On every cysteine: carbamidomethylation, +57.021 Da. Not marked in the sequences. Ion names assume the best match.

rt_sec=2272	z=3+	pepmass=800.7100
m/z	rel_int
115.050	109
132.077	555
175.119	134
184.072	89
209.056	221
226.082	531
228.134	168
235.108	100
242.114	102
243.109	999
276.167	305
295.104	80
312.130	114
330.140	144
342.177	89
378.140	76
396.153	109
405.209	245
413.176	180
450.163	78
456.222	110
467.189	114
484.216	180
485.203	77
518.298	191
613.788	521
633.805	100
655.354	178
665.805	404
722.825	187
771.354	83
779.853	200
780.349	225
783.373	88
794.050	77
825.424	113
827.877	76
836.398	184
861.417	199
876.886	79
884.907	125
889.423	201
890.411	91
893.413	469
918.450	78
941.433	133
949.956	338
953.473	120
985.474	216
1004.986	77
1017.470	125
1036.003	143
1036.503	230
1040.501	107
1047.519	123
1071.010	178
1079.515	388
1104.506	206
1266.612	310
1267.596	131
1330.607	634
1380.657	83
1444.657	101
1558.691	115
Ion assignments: y1 = 175.119 | b2-NH3 = 226.082 | internal-IN = 228.134 | b2 = 243.109 | y2 = 276.167 | b3-H2O = 312.130 | b3 = 330.140 | internal-NLN = 342.177 | y3 = 405.209 | b4-H2O = 413.176 | internal-SQSM(ox) = 450.163 | internal-NLNN = 456.222 | b5-H2O = 484.216 | b5-NH3 = 485.203 | y4 = 518.298 | y11-CH4SO^2 = 633.805 | y5 = 655.354 | y11^2 = 665.805 | y12^2 = 722.825 | y13^2 = 779.853 | y13^2 M+1 = 780.349 | y7-CH4SO = 825.424 | y14-NH3^2 = 827.877 | y14^2 = 836.398 | y15-CH4SO^2 = 861.417 | y15-NH3^2 = 884.907 | y7 = 889.423 | y15^2 = 893.413 | y16-NH3^2 = 941.433 | y16^2 = 949.956 | y17-CH4SO^2 = 953.473 | y17^2 = 985.474 | y8 = 1017.470 | y18^2 = 1036.003 | y18^2 M+1 = 1036.503 | y19-CH4SO^2 = 1047.519 | y19-NH3^2 = 1071.010 | y19^2 = 1079.515 | y9 = 1104.506 | y11-CH4SO = 1266.612 | y11 = 1330.607 | y12-CH4SO = 1380.657 | y12 = 1444.657 | y13 = 1558.691
Rank 1: NQSTAINLNNPESQSM(ox)HLETR (0.99)
PTMs: oxidation on M16
Formula: C96H158N32O38S
Calculated monoisotopic mass: 2399.1136 Da
Explained intensity: 77%
Order not fixed by the main ion series: N1-Q2, P11-E12, S15-M16

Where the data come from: The sample derives from Homo sapiens. Fragmentation technique: HCD.